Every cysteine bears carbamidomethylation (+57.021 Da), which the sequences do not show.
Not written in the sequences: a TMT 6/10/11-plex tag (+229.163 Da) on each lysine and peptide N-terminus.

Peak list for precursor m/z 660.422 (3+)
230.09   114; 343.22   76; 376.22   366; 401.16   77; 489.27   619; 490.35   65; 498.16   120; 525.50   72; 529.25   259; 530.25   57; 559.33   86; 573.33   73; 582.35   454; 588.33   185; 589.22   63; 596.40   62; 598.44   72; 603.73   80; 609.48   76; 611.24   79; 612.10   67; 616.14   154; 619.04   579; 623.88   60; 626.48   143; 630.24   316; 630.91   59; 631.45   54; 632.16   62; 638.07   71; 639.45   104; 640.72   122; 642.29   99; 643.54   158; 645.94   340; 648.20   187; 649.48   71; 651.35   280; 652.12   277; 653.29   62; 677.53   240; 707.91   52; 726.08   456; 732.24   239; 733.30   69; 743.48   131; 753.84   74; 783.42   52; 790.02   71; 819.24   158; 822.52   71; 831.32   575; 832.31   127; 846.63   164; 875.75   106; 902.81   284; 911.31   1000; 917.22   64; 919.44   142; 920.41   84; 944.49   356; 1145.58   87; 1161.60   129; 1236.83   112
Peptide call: LADTLPGVKPQLIR, secure
Cleavages seen: 8 of 13 | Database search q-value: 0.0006 | From protein: 2-octaprenylphenol hydroxylase (ubiI, P25535) | Position in protein: 374-387 | Organism: Escherichia coli
Annotated peaks:
mz,ion
401.16,y3
626.48,y5
1236.83,y9
619.04,y9++
783.42,y12++
819.24,y13++
343.22,b1
630.24,b4
743.48,b5
677.53,b9++
790.02,b11++
846.63,b12++
902.81,b13++
822.52,b6-H2O
529.25,y4 or b3
726.08,y11++ or b10++

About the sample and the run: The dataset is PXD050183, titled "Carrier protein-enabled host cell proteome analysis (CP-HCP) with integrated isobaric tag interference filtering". Sample from Escherichia coli. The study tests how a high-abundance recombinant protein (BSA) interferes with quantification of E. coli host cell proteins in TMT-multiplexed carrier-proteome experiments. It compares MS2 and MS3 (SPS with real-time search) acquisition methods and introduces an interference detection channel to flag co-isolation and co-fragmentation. Sample conditions: strain: DH5-alpha; material: cell lysate digest; medium: LB broth. Protein digestion was performed with trypsin. Tandem mass spectra were obtained on Orbitrap Fusion by means of CID fragmentation. Fragment masses are of low resolution, good to about 0.5 m/z.